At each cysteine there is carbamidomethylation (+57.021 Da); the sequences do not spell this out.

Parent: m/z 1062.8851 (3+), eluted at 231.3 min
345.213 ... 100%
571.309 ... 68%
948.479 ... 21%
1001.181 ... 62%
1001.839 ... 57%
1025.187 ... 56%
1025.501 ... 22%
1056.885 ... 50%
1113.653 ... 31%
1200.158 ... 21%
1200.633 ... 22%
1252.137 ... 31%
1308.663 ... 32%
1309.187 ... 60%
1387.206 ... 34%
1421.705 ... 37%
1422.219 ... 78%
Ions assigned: 345.213 is y3, 1422.219 is y25^2, 571.309 is y5, 1001.181 is y27^3, 1056.885 is p-NH3^3, 948.479 is b18-H2O^2, 1200.158 is y21^2
Best match: IASAADEEGLKDLQVEMIDRFGLLPEPTK selected as M+1 (0.45); else IASAADEEGLKDLQ[+0.9840]VEMIDRFGLLPEPTK (0.10)

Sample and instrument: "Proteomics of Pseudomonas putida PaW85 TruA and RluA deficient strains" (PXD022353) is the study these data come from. Taxonomy: Pseudomonas putida KT2440. Conditions of this sample: strain: PaW85 (KT2440 isogenic); material: whole cells; genotype: truA deletion; medium: M9 glucose + casamino acids; time: mid-log phase. Cleavage enzyme: trypsin. Instrument for these spectra: LTQ Orbitrap XL.